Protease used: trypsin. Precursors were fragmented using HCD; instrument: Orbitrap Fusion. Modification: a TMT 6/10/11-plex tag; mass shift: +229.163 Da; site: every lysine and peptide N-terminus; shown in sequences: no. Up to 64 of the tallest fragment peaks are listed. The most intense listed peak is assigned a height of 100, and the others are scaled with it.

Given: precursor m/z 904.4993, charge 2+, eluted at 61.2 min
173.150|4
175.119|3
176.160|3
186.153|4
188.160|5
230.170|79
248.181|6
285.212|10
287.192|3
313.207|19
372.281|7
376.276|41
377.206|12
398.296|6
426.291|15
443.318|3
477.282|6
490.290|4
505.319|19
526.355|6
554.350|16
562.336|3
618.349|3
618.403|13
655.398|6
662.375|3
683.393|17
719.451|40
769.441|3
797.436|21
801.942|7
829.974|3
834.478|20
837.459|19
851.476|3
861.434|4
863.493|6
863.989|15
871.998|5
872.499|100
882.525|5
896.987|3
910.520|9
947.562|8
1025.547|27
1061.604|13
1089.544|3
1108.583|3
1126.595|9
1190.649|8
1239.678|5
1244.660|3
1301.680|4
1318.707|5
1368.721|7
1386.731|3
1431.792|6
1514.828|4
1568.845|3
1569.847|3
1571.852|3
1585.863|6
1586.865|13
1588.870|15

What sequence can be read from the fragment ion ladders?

The precursor ion at m/z 904.4993 carries charge 2+, so its neutral mass is 1806.984 Da.

The y ladder begins at 19.018 (water plus a proton) and is read from the C-terminus:
y1 376.276: +357.258 = K(+229.16)
y2 505.319: +129.043 = E
y3 618.403: +113.084 = L/I
y4 719.451: +101.048 = T
y5 834.478: +115.027 = D
y6 947.562: +113.084 = L/I
y7 1061.604: +114.042 = N
y8 1190.649: +129.045 = E
y9 1318.707: +128.058 = Q
y10 1431.792: +113.085 = L/I
Delta (MH+ - last y): 376.20 = M(+15.99) with the terminal +229.16

b ladder, starting at 1.007 for a proton, read from the N-terminus:
b1 377.206: +376.199 = M(+15.99) with the terminal +229.16
b2 490.290: +113.084 = L/I
b3 618.349: +128.059 = Q
b5 861.434: +243.085 = possibly D + Q, or E + N, or G + W
b7 1089.544: +228.110 = possibly D + L/I, or E + V, or M + P

Matched peptide: M[+15.9949]LQENIDTLEK. Calculated mass: 1806.980 Da. The mass differences alone cannot distinguish L from I.

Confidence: confident, 99%
Peaks accounted for:
230.170,cleaved tag
376.276,y1
377.206,b1
426.291,b2-CH4SO
490.290,b2
505.319,y2
554.350,b3-CH4SO
618.349,b3
618.403,y3
683.393,b4-CH4SO
719.451,y4
797.436,b5-CH4SO
834.478,y5
861.434,b5
872.499,precursor-CH4SO 2+
910.520,b6-CH4SO
947.562,y6
1025.547,b7-CH4SO
1061.604,y7
1089.544,b7
1126.595,b8-CH4SO
1190.649,y8
1239.678,b9-CH4SO
1301.680,y9-NH3
1318.707,y9
1368.721,b10-CH4SO
1431.792,y10